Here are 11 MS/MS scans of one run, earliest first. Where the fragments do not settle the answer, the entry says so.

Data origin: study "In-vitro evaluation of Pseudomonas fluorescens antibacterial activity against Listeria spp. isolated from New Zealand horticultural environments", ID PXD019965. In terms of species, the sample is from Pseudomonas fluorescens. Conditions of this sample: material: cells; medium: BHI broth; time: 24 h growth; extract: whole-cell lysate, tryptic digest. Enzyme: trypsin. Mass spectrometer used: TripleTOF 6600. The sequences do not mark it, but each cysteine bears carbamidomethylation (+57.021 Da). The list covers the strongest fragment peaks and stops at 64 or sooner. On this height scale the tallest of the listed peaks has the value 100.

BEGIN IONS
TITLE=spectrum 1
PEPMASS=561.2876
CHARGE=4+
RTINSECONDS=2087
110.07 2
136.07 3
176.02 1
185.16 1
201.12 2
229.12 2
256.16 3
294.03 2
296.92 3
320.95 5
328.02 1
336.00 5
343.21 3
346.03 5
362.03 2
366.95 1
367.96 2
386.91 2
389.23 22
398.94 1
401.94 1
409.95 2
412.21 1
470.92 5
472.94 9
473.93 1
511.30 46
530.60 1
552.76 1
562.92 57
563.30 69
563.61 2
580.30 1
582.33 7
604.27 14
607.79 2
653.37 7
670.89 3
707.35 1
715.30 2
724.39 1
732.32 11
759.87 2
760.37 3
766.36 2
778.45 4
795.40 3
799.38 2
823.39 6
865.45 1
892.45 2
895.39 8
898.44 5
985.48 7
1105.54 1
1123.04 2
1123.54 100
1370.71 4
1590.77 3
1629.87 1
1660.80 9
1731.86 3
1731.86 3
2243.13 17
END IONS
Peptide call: VIDNTVHTSHASQQAAAPAPAR (confidence 60%)
Peak labels:
343.21	y3
511.30	y5
256.16	y5^2
582.33	y6
653.37	y7
759.87	b14^2
795.40	b15^2
530.60	b15^3
1660.80	b16
1731.86	b17
892.45	y18-17^2
185.16	a2
110.07	H immonium

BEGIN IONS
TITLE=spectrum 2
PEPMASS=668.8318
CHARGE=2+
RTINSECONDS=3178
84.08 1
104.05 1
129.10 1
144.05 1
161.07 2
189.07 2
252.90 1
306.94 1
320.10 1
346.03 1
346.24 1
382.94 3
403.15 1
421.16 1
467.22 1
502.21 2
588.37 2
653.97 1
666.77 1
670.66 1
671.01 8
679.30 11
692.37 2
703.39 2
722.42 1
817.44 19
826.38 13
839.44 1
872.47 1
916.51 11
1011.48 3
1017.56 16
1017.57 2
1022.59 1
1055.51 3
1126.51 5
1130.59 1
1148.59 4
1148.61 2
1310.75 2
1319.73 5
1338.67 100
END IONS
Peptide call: GMMTVNDIEKAK (confidence 99%)
PTMs: none
Explained intensity: 29%
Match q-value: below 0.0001
Peak labels:
346.24	y3
588.37	y5
703.39	y6
817.44	y7
916.51	y8
1017.56	y9
1148.59	y10
189.07	b2
320.10	b3
421.16	b4
129.10	y1-18
1130.59	y10-18
403.15	b4-18
502.21	b5-18
161.07	a2
84.08	K-17 immonium
104.05	M immonium

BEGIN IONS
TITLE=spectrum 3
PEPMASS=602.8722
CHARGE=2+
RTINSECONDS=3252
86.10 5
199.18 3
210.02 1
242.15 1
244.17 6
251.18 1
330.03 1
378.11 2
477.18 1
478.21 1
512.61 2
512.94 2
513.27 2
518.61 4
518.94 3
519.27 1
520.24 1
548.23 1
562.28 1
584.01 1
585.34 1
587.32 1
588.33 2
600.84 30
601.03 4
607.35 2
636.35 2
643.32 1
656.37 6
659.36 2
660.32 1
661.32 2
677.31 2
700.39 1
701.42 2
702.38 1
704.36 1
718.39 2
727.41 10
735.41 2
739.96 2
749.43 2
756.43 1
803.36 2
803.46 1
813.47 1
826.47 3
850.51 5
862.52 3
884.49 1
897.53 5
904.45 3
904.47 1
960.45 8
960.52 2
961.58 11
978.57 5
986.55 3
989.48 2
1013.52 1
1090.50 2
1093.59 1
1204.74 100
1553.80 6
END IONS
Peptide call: LIQGSHLIVPK (confidence 75%); else LIQGSHIIVPK (confidence 15%)
These differ only by I and L, which have the same mass.
Peak labels (top candidate):
244.17	y2
850.51	y8
978.57	y9
636.35	b6
749.43	b7
862.52	b8
961.58	b9
199.18	a2
1204.74	p
86.10	L/I immonium

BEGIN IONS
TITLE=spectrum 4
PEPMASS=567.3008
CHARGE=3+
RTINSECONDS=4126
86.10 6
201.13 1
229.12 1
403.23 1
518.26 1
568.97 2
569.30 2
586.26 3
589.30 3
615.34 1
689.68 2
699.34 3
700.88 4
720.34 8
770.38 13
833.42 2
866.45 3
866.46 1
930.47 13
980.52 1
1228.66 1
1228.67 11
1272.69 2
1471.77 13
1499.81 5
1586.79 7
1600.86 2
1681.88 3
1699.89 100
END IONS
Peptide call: IDGWGNADAARAEILK (confidence 60%)
Peak labels:
1228.67	y12
1471.77	y14
1586.79	y15
229.12	b2
201.13	a2
1699.89	p
86.10	L/I immonium

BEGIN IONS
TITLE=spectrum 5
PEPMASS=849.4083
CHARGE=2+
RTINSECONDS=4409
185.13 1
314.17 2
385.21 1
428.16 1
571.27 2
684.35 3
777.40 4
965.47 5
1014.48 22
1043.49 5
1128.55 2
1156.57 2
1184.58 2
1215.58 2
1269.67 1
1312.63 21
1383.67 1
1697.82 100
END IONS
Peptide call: VADDLGIPHEMMLEK (confidence 50%); else VADDLGIPHELMMEK (confidence 10%)
More than one sequence is compatible with the scan.
Peak labels (top candidate):
1014.48	y8
1184.58	y10
571.27	b6
684.35	b7
1697.82	p

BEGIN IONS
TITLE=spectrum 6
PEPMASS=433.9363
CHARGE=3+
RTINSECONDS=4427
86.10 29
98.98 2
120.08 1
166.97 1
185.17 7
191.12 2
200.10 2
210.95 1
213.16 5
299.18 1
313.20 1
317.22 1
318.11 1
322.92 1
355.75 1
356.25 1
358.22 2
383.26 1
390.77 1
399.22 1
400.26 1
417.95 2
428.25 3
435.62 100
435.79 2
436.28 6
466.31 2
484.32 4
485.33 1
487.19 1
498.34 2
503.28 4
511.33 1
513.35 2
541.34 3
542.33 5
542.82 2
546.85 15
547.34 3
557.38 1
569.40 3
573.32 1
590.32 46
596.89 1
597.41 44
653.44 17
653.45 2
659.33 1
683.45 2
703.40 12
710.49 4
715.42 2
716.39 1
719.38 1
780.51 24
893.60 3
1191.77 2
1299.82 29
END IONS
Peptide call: RLITLISDAVAK (confidence 90%)
PTMs: none
Explained intensity: 41%
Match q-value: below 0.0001
Peak labels:
317.22	y3
503.28	y5
590.32	y6
703.40	y7
484.32	b4
597.41	b5
710.49	b6
355.75	b6^2
466.31	b4-18
780.51	b7-17
86.10	L/I immonium

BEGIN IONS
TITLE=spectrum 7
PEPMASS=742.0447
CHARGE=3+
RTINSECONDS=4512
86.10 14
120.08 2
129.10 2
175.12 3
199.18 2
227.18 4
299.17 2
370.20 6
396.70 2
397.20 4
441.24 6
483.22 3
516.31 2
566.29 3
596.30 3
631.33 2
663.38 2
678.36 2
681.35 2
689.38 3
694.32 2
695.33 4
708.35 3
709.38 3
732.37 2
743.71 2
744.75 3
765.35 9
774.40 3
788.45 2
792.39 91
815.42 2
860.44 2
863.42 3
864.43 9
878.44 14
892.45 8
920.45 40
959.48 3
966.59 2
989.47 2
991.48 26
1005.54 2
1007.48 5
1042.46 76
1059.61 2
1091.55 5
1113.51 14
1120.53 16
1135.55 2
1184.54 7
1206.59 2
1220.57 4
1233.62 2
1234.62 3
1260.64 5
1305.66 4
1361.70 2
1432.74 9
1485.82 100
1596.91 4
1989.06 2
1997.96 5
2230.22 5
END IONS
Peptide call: LIPADAQGPGALEAGAPEYIDR (confidence 99%)
PTMs: none
Explained intensity: 41%
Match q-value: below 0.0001
Peak labels:
175.12	y1
566.29	y4
695.33	y5
792.39	y6
396.70	y6^2
863.42	y7
920.45	y8
991.48	y9
1120.53	y10
1233.62	y11
681.35	y13^2
1997.96	y20
227.18	b2
709.38	b7
1361.70	b15
1432.74	b16
199.18	a2
483.22	internal-PADAQ
86.10	L/I immonium
1234.62	y11 iso1
Likely interfering peptide: AGGLAAPMYFAEER (2+, m/z 741.86): b6 441.24, y8 1042.46, y9 1113.51, y10 1184.54

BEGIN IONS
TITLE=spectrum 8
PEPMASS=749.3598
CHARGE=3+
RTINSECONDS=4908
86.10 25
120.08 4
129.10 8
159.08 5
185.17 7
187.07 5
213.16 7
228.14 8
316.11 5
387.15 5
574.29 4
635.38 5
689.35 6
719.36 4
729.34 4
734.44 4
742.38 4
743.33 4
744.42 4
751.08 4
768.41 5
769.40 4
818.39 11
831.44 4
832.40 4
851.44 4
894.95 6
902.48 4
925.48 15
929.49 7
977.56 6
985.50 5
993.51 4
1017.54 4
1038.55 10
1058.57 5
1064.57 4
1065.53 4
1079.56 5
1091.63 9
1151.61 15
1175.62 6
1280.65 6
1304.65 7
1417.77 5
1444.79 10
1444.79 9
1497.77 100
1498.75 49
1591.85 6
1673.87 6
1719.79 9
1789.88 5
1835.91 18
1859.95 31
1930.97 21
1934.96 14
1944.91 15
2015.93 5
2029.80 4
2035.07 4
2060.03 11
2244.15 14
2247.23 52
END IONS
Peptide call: DAEAADNAALEHLSTQFSISR (confidence 99%)
PTMs: none
Explained intensity: 25%
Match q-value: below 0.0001
Peak labels:
925.48	y8
1038.55	y9
1175.62	y10
1304.65	y11
1673.87	y15
894.95	y16^2
1859.95	y17
1930.97	y18
2060.03	y19
187.07	b2
316.11	b3
387.15	b4
159.08	a2
86.10	L/I immonium
120.08	F immonium

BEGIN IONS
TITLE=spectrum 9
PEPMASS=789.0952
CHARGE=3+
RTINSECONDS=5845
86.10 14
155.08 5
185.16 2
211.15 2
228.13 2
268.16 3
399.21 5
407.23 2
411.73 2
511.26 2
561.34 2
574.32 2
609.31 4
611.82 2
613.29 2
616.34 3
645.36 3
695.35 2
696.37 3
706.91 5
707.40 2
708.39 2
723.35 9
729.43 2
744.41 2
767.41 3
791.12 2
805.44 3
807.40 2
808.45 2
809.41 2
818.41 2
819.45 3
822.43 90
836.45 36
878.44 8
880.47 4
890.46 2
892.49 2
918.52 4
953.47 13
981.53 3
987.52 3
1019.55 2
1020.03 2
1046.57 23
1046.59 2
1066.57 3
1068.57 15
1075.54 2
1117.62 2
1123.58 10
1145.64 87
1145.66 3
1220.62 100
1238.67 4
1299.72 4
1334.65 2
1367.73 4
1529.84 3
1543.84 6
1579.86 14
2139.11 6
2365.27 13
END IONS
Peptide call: VQAMGVHIPIVPGIMPITNYSK (confidence 90%)
PTMs: none
Explained intensity: 72%
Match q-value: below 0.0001
Peak labels:
822.43	y7
411.73	y7^2
953.47	y8
1066.57	y9
1123.58	y10
1220.62	y11
1529.84	y14
228.13	b2
723.35	b7
836.45	b8
1046.59	b10
1145.64	b11
1299.72	b13
706.91	b14^2
1543.84	b15
708.39	y13-17^2
808.45	a8
2365.27	p
155.08	internal-PG
268.16	internal-PGI
399.21	internal-PGIM
86.10	L/I immonium

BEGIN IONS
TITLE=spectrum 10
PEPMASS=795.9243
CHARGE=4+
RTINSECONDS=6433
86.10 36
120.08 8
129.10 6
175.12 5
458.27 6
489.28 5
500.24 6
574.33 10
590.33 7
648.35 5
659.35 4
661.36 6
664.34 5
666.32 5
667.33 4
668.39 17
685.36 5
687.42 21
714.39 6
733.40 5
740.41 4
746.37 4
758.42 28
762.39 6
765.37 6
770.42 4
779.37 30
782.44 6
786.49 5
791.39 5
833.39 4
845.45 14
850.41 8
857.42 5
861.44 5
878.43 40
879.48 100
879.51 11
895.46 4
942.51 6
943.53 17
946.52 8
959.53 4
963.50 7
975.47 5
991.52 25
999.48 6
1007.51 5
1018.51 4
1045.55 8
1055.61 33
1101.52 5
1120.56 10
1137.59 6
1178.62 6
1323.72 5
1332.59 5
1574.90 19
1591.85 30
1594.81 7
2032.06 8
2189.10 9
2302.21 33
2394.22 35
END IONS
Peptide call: EGGKPFYALLQTLSNHTPYALPNPLPVDK (confidence 90%)
PTMs: none
Explained intensity: 36%
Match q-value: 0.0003
Peak labels:
458.27	y4
668.39	y6
782.44	y7
879.48	y8
1323.72	y12
779.37	b7
850.41	b8
963.50	b9
2189.10	b20
2302.21	b21
129.10	y1-18
833.39	b8-17
86.10	L/I immonium
120.08	F immonium

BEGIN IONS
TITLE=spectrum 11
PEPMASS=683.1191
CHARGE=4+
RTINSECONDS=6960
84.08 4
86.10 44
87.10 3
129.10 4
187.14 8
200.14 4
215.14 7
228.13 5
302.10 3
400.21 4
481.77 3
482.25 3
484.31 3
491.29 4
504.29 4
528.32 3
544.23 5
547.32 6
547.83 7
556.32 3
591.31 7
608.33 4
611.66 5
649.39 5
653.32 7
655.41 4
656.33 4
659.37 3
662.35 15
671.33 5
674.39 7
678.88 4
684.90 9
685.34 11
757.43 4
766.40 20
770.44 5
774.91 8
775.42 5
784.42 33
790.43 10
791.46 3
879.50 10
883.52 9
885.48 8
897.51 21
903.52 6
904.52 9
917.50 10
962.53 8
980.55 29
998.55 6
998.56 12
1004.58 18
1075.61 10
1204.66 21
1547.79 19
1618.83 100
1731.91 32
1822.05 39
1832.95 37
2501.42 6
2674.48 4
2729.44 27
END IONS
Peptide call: EVDAKGAIITLADDIEATLKASEISR (confidence 99%)
PTMs: none
Explained intensity: 64%
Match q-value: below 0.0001
Peak labels:
591.31	y5
662.35	y6
790.43	y7
903.52	y8
1004.58	y9
1075.61	y10
1204.66	y11
659.37	y12^2
1547.79	y14
1618.83	y15
1731.91	y16
1832.95	y17
611.66	y17^3
671.33	b7
784.42	b8
897.51	b9
998.55	b10
556.32	b11^2
653.32	b7-18
766.40	b8-18
879.50	b9-18
980.55	b10-18
547.32	b11-18^2
678.88	p-17^4
200.14	internal-AK
302.10	internal-ADD
84.08	K-17 immonium
86.10	L/I immonium